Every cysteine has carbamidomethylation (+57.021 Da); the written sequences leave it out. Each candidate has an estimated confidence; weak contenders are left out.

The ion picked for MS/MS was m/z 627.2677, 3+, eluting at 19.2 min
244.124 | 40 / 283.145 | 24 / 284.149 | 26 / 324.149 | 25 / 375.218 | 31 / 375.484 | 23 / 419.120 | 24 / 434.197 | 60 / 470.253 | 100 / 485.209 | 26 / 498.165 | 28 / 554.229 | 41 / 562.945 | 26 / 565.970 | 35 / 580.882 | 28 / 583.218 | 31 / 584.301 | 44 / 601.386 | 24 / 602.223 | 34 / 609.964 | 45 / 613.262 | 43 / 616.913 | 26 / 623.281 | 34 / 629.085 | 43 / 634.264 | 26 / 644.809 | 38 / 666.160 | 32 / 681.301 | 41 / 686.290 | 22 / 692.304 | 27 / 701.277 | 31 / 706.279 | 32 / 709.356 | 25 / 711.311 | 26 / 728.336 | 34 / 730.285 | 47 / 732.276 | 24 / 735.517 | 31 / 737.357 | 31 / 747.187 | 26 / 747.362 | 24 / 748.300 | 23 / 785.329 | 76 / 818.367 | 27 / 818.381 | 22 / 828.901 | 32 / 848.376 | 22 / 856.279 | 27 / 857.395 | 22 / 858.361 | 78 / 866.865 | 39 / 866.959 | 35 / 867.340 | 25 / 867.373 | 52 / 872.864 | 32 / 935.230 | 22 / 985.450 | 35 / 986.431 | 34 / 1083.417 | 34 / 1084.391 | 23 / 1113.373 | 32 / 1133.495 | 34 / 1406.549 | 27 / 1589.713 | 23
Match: FYNNHAFEEQ(+0.98)EPPEK (medium, 80%) or FYNN(+0.98)HAFEEQEPPEK (very low, 5%) or FYN(+0.98)NHAFEEQEPPEK (very low, 5%)
The peaks do not settle the modification site.
Interpreted peaks for the leading candidate: y4 470.253, y6 +Q(+0.98)E 728.336, y7 +E 857.395, y8 +E 986.431, y9 +F 1133.495, y13^2+ 785.329, y14^2+ +Y 866.865, b14^2+ 867.373, y6-NH3 711.311, y8-NH3^2+ 485.209, b6-NH3 730.285, b14-H2O^2+ 858.361, a2 283.145

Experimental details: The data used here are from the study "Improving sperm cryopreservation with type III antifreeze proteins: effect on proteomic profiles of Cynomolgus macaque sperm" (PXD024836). Washed sperm were sonicated in lysis buffer, and protein was quantified by BCA and digested with trypsin. Peptides were separated on a 25 cm C18 column with a nanoElute UHPLC and analysed label-free on a timsTOF Pro in PASEF mode. Sample conditions: organism: Macaca fascicularis; material: sperm. Enzyme used for proteolysis: trypsin. These spectra were measured on timsTOF Pro.